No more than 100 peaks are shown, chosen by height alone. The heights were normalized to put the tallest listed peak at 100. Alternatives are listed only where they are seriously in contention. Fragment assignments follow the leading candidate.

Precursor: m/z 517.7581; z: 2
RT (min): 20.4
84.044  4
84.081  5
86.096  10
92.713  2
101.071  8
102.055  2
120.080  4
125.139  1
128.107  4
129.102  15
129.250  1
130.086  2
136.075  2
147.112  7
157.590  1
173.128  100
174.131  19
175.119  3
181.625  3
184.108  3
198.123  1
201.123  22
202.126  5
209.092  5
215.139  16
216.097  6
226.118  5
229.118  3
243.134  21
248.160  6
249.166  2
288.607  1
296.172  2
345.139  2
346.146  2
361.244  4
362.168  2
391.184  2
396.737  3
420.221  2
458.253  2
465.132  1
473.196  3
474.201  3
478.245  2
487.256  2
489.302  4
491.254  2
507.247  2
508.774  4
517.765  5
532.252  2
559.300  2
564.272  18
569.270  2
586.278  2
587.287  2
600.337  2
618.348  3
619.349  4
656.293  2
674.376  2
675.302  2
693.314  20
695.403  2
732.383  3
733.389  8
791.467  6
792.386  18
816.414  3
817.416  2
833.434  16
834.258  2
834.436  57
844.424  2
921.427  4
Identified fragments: 175.12 -> y_1 +R, 420.22 -> y_4 +SGT, 507.25 -> y_5 +S, 564.27 -> y_6 +G, 693.31 -> y_7 +E, 792.39 -> y_8 +V, 921.43 -> y_9 +E, 243.13 -> b_2 +LE, 675.30 -> y_7-H2O, 215.14 -> a_2, 84.04 -> immonium E-H2O, 86.10 -> immonium L/I, 102.06 -> immonium E
Sequence: LEVEGSSGTR (secure)
Modified residues: none | Share of listed intensity explained: 23% | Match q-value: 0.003 | Measured neutral mass: 1033.502 Da
Probably co-isolated: TVTNEQLTK (2+, m/z 517.28): 147.11 -> y_1, 201.12 -> b_2, 248.16 -> y_2, 361.24 -> y_3, 489.30 -> y_4, 618.35 -> y_5, 732.38 -> y_6, 833.43 -> y_7

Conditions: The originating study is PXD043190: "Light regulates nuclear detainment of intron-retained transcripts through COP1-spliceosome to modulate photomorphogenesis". The material is from Arabidopsis thaliana. Recorded for this sample: genotype: DCS2 overexpression (YFP tag); treatment: immunoprecipitation bait DCS2 (YFP tag). The digestion used trypsin. The measurements used Orbitrap Fusion as the mass spectrometer and HCD for fragmentation.